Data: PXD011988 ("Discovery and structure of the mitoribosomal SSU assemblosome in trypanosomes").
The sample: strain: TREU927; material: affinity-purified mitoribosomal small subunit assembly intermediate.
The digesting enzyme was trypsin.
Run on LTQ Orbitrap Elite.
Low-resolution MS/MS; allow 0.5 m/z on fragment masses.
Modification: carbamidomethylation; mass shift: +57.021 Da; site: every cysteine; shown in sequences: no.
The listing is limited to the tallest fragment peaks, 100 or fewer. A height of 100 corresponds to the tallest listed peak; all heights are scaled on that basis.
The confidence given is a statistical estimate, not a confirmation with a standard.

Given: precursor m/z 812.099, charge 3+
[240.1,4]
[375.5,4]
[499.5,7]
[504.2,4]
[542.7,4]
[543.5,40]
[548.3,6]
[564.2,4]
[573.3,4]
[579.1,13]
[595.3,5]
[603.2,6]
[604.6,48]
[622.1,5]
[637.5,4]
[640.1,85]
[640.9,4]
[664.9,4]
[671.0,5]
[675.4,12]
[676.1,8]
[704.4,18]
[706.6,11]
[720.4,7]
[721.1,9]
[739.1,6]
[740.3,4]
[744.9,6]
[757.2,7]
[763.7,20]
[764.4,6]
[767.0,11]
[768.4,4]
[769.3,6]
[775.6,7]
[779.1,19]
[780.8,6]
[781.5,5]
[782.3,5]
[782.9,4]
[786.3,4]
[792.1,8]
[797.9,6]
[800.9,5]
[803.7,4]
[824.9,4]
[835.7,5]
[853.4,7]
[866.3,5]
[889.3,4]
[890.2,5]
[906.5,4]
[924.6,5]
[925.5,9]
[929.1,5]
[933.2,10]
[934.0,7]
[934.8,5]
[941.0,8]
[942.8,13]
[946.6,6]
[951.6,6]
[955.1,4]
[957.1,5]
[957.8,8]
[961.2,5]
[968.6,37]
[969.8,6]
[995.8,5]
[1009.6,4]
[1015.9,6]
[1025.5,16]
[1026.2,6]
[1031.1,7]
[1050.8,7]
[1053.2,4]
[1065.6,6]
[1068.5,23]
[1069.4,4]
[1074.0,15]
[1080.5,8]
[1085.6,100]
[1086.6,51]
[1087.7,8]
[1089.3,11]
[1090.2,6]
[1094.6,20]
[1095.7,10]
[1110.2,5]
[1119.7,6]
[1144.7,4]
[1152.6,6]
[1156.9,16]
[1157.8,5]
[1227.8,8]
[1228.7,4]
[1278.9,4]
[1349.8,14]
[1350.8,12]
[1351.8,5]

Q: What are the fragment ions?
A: 1085.6 (y10); 640.1 (b13++); 1086.6 (y10 isotope); 604.6 (b12++); 543.5 (y10++); 1068.5 (y21++); 1094.6 (b11); 704.4 (y6); 1349.8 (b14); 579.1 (y11++); 675.4 (b14++); 1350.8 (b14 isotope); 1095.7 (b11 isotope); 720.4 (y14++); 853.4 (b8); 671.0 (y13++); 924.6 (b9); 1278.9 (b13); 504.2 (y4); 906.5 (b9-H2O); 955.1 (y19++)

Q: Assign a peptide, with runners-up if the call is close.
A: EGLPEDVLAAVIAAPGQVTVEEAR
Reliability: almost certain
Runners-up: none in contention

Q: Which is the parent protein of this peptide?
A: Uncharacterized protein (TB927.1.3010, Q4GYS2), residues 48 to 71.